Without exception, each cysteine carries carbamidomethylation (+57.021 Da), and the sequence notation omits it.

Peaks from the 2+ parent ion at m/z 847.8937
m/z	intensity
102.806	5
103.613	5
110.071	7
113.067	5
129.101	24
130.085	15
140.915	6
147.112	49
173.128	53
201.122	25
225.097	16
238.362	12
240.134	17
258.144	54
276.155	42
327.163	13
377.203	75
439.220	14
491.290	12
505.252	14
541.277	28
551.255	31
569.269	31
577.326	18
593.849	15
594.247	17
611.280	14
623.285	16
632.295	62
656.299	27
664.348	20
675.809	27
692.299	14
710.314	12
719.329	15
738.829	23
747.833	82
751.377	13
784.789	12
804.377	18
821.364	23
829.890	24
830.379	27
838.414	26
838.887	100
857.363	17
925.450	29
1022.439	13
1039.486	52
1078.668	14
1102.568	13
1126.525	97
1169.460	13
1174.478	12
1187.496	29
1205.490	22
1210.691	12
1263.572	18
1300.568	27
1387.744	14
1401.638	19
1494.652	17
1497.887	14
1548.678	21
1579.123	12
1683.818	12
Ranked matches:
1) SLGSSHSNSSSSSLTEK: very strong
Modifications: none
Mass error: -1.6 ppm
Observed mass: 1693.773 Da
Ions assigned: 110.071 -> Imm-H; 129.101 -> y1-H2O; 130.085 -> y1-NH3; 147.112 -> y1; 173.128 -> a2; 201.122 -> b2; 225.097 -> internal SH; 240.134 -> b3-H2O; 258.144 -> b3; 276.155 -> y2; 327.163 -> b4-H2O; 377.203 -> y3; 551.255 -> b6-H2O; 569.269 -> b6; 577.326 -> y5; 594.247 -> b13-H2O^2; 623.285 -> y12-H2O^2; 632.295 -> y12^2; 656.299 -> b7; 664.348 -> y6; 675.809 -> y13^2; 710.314 -> b15^2; 719.329 -> y14^2; 738.829 -> y15-H2O^2; 747.833 -> y15^2; 751.377 -> y7; 804.377 -> y16^2; 838.414 -> y8; 838.887 -> p-H2O^2; 857.363 -> b9; 925.450 -> y9; 1039.486 -> y10; 1126.525 -> y11; 1187.496 -> b13-H2O; 1205.490 -> b13; 1263.572 -> y12; 1300.568 -> b14-H2O; 1401.638 -> b15-H2O; 1494.652 -> y15; 1548.678 -> b16

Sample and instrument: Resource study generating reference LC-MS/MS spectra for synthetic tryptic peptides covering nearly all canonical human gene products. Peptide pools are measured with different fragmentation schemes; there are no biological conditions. The sample: run type: standard. Ion dissociation was performed by HCD. The sample consists of synthetic peptides.